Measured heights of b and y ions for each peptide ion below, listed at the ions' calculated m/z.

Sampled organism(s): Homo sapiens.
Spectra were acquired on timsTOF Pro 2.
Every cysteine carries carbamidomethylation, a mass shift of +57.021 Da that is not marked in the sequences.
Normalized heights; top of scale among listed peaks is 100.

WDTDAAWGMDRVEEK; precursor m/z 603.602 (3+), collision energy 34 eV
'276.155','100'(y2)  '405.198','70'(y3)  '504.266','38'(y4)  '518.188','26'(b4)
'575.271','71'(y9++)  '610.790','66'(y10++)  '646.309','71'(y11++)  '653.269','77'(b11++)
'660.367','45'(y5)  '703.822','85'(y12++)  '906.435','69'(y7)  '963.456','8'(y8)
'1149.536','16'(y9)  '1220.573','47'(y10)  '1404.600','42'(b12)  '1406.637','40'(y12)

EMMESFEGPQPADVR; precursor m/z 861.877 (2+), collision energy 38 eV
'261.090','18'(b2)  '389.214','55'(y3)  '460.251','47'(y4)  '521.173','54'(b4)
'557.304','72'(y5)  '608.205','30'(b5)  '685.363','33'(y6)  '755.274','100'(b6)
'782.416','65'(y7)  '839.437','88'(y8)  '884.316','46'(b7)  '941.338','17'(b8)
'968.480','83'(y9)  '1115.548','80'(y10)  '1166.449','20'(b10)  '1202.580','29'(y11)
'1331.623','15'(y12)  '1449.566','38'(b13)  '1548.635','29'(b14)

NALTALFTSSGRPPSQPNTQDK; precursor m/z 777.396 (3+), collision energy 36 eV
'390.198','57'(y3)  '400.219','21'(b4)  '471.256','45'(b5)  '491.246','41'(y4)
'584.340','38'(b6)  '662.834','100'(y12++)  '702.342','96'(y6)  '706.350','21'(y13++)
'731.409','22'(b7)  '749.866','48'(y14++)  '750.894','79'(b15++)  '800.390','72'(y15++)
'832.456','28'(b8)  '873.924','64'(y16++)  '919.488','28'(b9)  '930.466','83'(y17++)
'965.984','28'(y18++)  '1016.508','67'(y19++)  '1073.050','28'(y20++)  '1111.538','21'(y10)
'1324.660','33'(y12)  '1599.772','35'(y15)